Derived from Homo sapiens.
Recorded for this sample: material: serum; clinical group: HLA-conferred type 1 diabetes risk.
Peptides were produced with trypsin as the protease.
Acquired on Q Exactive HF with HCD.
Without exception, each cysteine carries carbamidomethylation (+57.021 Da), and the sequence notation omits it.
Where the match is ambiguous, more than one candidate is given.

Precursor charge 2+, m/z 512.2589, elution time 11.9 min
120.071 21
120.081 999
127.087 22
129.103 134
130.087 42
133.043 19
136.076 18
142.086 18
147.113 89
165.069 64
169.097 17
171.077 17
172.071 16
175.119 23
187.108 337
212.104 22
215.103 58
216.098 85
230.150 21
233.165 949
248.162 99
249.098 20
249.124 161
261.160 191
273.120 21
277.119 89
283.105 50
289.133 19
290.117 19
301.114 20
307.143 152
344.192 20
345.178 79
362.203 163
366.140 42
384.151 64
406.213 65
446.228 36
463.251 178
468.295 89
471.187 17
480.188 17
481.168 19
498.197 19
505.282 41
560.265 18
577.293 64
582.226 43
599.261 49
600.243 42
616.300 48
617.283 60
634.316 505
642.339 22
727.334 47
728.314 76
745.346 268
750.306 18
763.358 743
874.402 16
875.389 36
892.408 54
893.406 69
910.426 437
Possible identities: {"IFEGNTNTK": "secure"}
Modified residues: none; Formula: C44H70N12O16; Calculated mass: 1022.5033 Da; Matched intensity: 78%; Backbone bonds with an ion: 8 of 8; From protein: Coagulation factor V (F5, P12259); Protein positions: 2177-2185; Protein's organism: Homo sapiens; Neutral mass: 1022.503 Da; Order not shown by the fragments: none
Assigned peaks:
  120.081 imm(F)
  233.165 a2
  763.358 y7
  634.316 y6
  910.426 y8
  745.346 y7-H2O
  261.160 b2
  463.251 y4
  362.203 y3
  249.124 int. FE-CO
  129.103 y1-H2O
  248.162 y2
  147.113 y1
  277.119 int. FE
  216.098 int. NT
  345.178 y3-NH3
  893.406 y8-NH3
  577.293 y5
  617.283 y6-NH3
  892.408 y8-H2O
  283.105 int. EGN-H2O
  616.300 y6-H2O
  130.087 y1-NH3
  446.228 y4-NH3
  230.150 y2-H2O
  273.120 int. GNT
  301.114 int. EGN
  344.192 y3-H2O
  560.265 y5-NH3
  172.071 int. GN